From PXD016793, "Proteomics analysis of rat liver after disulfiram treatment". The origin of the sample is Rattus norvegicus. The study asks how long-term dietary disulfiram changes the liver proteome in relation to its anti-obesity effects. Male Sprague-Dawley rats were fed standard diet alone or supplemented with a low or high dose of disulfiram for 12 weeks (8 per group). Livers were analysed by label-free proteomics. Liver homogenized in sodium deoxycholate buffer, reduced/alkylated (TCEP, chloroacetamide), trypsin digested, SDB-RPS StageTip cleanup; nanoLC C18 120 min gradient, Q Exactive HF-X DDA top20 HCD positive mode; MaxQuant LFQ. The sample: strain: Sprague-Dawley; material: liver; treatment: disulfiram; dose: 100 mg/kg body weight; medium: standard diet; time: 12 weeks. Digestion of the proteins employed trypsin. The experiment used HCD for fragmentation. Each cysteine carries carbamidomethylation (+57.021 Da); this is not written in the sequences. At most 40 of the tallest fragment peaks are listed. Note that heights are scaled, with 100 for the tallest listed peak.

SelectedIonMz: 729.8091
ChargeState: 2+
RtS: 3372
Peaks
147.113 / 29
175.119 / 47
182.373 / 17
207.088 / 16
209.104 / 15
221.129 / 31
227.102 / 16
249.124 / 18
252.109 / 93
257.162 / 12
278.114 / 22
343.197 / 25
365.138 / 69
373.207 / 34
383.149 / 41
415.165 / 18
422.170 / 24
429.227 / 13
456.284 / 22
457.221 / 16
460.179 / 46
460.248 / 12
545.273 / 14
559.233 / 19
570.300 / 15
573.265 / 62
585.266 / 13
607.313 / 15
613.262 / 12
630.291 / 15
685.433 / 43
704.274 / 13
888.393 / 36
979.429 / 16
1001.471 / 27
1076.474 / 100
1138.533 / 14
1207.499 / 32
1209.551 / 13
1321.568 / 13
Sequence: HNMPPCDFSPEK
Reliability: confident
Other possibilities: -
Error: -2.1 ppm; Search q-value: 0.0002; Protein's organism: Rattus norvegicus; Precursor neutral mass: 1457.604 Da; Order not shown by the fragments: P5-D7, P10-E11
Interpreted peaks:
y1	147.113
PE internal	227.102
b2	252.109
b3-H2O	365.138
y3	373.207
b3	383.149
y4	460.248
y5	607.313
PPCDFS internal	704.274
y8	979.429
y9	1076.474
y10	1207.499
y11	1321.568